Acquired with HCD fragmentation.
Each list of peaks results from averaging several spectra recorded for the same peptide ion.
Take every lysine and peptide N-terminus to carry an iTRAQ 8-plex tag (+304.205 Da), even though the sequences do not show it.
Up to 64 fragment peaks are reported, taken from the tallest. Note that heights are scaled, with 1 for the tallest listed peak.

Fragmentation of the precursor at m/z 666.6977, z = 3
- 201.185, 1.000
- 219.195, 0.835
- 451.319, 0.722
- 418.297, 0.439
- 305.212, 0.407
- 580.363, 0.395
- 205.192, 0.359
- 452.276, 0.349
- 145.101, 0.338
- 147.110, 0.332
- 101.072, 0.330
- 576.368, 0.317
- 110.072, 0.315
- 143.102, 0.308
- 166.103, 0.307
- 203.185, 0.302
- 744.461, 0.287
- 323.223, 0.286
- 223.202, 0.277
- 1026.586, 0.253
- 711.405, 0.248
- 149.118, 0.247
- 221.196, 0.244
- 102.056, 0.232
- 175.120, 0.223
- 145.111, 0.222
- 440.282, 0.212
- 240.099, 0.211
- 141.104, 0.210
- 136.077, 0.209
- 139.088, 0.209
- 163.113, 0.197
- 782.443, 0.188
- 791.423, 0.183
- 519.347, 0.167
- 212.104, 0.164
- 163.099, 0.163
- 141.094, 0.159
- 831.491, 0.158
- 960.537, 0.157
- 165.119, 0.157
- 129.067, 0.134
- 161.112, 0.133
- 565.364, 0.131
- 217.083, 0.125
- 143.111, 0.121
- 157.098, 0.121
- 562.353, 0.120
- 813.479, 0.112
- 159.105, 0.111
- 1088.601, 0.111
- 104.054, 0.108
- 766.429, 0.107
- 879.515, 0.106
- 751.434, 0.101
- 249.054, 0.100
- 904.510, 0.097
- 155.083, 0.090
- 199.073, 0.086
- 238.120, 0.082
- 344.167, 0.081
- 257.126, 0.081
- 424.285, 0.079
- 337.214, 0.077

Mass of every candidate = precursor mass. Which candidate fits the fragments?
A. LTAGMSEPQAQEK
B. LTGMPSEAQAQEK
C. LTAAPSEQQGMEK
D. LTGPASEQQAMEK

Answer: D (LTGPASEQQAMEK).

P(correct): 99%
Peak identities: 451.319 = y1 | 418.297 = b1 | 305.212 = tag ion | 580.363 = y2 | 101.072 = immonium Q | 576.368 = b3 | 744.461 = b5 | 711.405 = y3 | 102.056 = immonium E | 782.443 = y4 | 519.347 = b2 | 831.491 = b6 | 960.537 = b7 | 562.353 = y2-18 | 813.479 = b6-18 | 1088.601 = b8 | 104.054 = immonium M